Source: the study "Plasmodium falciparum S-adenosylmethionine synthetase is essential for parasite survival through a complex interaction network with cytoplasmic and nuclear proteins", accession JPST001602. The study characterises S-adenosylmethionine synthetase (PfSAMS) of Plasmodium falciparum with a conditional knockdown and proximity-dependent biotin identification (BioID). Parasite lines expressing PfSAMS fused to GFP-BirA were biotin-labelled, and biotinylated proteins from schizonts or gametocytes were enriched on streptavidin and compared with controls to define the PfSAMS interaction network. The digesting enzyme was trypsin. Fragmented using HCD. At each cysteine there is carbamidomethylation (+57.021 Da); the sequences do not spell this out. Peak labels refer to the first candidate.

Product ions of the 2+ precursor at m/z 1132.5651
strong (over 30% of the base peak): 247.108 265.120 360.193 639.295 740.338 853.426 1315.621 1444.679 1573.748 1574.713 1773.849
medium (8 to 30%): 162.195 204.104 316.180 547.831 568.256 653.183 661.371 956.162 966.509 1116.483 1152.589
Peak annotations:
* 360.193 = b3-H2O
* 853.426 = y7
* 247.108 = b2-H2O
* 1444.679 = y12
* 1315.621 = y11
* 1573.748 = y13
* 1773.849 = y15
* 740.338 = y6
* 265.120 = b2
* 639.295 = y5
* 966.509 = y8
* 1152.589 = y10
* 568.256 = y4
Putative peptide: YTLITVEEYADILTACNFK
Assignment confidence: 0.99
Mods: only the fixed ones; Mass error: +3.3 ppm; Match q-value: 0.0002; Precursor neutral mass: 2263.116 Da; Order not shown by the fragments: Y1-T2, T5-V6, A10-D11, C16-K19